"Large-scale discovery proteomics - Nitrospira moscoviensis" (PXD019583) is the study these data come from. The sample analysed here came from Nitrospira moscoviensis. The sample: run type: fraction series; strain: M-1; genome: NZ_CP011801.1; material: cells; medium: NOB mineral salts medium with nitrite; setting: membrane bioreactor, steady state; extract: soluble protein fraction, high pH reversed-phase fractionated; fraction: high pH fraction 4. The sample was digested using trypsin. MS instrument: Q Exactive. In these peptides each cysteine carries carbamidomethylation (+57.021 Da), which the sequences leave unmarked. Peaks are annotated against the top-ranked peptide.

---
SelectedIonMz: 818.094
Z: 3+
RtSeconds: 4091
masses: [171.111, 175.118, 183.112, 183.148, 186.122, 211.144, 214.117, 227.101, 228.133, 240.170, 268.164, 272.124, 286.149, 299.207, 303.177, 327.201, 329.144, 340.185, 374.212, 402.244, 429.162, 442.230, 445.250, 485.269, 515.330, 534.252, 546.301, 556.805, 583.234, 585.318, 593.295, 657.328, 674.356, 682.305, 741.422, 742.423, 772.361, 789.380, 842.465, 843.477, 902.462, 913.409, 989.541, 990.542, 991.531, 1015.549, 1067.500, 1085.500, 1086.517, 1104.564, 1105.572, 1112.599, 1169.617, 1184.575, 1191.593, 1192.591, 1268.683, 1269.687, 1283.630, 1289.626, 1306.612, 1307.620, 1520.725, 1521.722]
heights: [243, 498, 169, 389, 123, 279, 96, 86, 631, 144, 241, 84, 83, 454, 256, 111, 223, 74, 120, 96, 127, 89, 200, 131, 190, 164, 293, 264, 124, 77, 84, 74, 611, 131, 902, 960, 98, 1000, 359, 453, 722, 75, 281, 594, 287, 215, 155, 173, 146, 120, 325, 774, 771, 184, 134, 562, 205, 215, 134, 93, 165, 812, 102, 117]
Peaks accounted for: 175.12 y1 +R | 303.18 y2 +Q | 374.21 y3 +A | 445.25 y4 +A | 546.30 y5 +T | 674.36 y6 +Q | 789.38 y7 +D | 902.46 y8 +I | 1015.55 y9 +L | 1112.60 y10 +P | 556.81 y10(2+) | 1169.62 y11 +G | 585.32 y11(2+) | 1268.68 y12 +V | 485.27 b5 | 913.41 b9 | 1085.50 b11 +AT | 1184.58 b12 +V | 1283.63 b13 +V | 286.15 y2-17 | 657.33 y6-17 | 772.36 y7-17 | 1067.50 b11-18 | 534.25 b11-18(2+) | 183.15 int PL-28 | 211.14 int PL | 268.16 int GPL | 429.16 int DPTD | 1269.69 y12 M+1
First choice: LKAGDPTDDATVVGPLIDQTAAQR
Probability correct: 99%
Bonds covered: 15 of 23
Organism: Nitrospira moscoviensis
Neutral mass: 2451.260 Da
Order not shown by the fragments: L1-D5, P6-D9, A10-T11